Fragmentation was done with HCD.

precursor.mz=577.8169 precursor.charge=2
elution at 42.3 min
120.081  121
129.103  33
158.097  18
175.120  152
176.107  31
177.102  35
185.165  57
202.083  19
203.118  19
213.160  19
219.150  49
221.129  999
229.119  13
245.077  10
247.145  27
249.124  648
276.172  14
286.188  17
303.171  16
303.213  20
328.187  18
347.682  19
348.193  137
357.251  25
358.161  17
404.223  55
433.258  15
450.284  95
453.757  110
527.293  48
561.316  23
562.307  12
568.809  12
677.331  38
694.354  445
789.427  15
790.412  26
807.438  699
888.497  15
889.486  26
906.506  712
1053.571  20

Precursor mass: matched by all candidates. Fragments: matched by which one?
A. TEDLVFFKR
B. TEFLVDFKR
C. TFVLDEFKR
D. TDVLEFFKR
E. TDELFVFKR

Best fit: C
Match counts for b and y ions: 5 for A, 5 for B, 13 for C, 5 for D and 5 for E.

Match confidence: 0.99
Fragment ions: 120.081 is immonium F; 175.120 is y1; 185.165 is int(VL-CO); 213.160 is int(VL); 219.150 is int(FV-CO); 221.129 is a2; 229.119 is int(LD); 245.077 is int(DE); 247.145 is int(FV); 249.124 is b2; 276.172 is int(FK); 286.188 is y2-NH3; 303.213 is y2; 328.187 is int(VLD); 347.682 is y5(2+); 348.193 is b3; 358.161 is int(LDE); 404.223 is y6(2+); 433.258 is y3-NH3; 450.284 is y3; 453.757 is y7(2+); 527.293 is y8(2+); 561.316 is y4-H2O; 568.809 is prec-H2O(2+); 677.331 is y5-NH3; 694.354 is y5; 789.427 is y6-H2O; 790.412 is y6-NH3; 807.438 is y6; 888.497 is y7-H2O; 889.486 is y7-NH3; 906.506 is y7; 1053.571 is y8